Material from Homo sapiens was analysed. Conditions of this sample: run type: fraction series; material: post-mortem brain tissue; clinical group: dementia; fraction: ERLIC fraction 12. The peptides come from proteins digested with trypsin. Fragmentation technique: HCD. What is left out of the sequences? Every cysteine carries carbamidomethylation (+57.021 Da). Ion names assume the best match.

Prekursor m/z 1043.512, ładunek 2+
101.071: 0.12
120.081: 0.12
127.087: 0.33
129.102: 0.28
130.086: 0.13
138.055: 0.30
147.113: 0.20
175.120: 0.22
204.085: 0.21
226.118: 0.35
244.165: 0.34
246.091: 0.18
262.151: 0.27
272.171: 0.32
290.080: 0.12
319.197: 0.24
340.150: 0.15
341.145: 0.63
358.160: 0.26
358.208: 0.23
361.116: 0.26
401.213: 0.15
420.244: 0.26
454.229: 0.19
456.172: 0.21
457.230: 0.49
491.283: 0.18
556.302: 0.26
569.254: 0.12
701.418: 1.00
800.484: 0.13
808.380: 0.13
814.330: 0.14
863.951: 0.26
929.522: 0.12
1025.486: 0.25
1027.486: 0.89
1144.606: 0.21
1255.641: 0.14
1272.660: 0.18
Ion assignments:
701.418 → y7
341.145 → int DPQ
129.102 → y1-H2O
420.244 → y4
361.116 → b3
319.197 → y3
1144.606 → y11
456.172 → int DPQD
147.113 → y1
454.229 → int PQDL
246.091 → b2
491.283 → y5
1272.660 → y12
814.330 → b7
1255.641 → y12-NH3
800.484 → y8
130.086 → y1-NH3
101.071 → immonium Q
929.522 → y9
Call: (+43.01)-AMDPQDLQNTEVPIATTAK [99%]
Modifications: carbamylation on the N-terminus
Molecular formula: C87H144N24O33S
Bonds covered: 11 of 18
From protein: Rab3 GTPase-activating protein non-catalytic subunit (RAB3GAP2, Q9H2M9)
Measured neutral mass: 2085.009 Da
Residues the ladder does not order: A1-M2, P4-L7, N9-T10, P13-I14, T17-A18